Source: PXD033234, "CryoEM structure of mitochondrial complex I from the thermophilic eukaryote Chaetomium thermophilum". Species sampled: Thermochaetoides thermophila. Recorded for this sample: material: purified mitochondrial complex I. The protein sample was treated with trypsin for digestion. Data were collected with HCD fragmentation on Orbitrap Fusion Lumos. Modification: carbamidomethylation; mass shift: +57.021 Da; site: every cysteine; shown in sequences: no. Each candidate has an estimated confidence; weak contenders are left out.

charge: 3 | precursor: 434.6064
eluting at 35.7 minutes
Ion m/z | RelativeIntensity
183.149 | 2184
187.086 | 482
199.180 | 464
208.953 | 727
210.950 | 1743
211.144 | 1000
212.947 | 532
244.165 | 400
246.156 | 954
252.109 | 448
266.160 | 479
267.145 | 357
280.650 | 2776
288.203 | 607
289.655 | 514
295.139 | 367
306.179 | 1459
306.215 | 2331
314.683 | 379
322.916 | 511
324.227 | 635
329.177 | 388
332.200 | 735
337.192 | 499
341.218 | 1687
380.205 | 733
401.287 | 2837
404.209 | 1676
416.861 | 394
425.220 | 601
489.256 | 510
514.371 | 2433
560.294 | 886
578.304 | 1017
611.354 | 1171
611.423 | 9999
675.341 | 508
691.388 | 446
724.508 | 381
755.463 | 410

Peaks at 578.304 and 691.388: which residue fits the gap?
The residue matching the gap of 113.084 is leucine or isoleucine (L/I), residue mass 113.084.

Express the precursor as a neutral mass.
From (m/z − 1.00728) × 3 we get 1300.797 Da.

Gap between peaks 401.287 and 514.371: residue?
The gap comes to 113.084. The residue that fits is leucine or isoleucine (L/I), residue mass 113.084.

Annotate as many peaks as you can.
183.149,int. IP-CO
211.144,int. IP
252.109,int. HN
266.160,b2
280.650,b5-H2O++
288.203,y2
289.655,b5++
306.215,y5++
324.227,int. IPI
337.192,b6-H2O++
380.205,b3
401.287,y3
514.371,y4
560.294,b5-H2O
578.304,b5
611.423,y5
691.388,b6
724.508,y6

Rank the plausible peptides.
1. KHNPTIPILLR: firm

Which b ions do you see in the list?
b2, b3, b5 and b6.

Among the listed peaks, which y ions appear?
y2, y3, y4, y5 and y6.

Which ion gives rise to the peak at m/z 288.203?
For m/z 288.203, the assignment is y2: the last 2 residues (LR), charge 1+.

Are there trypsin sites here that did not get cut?
Yes, 1: after K1.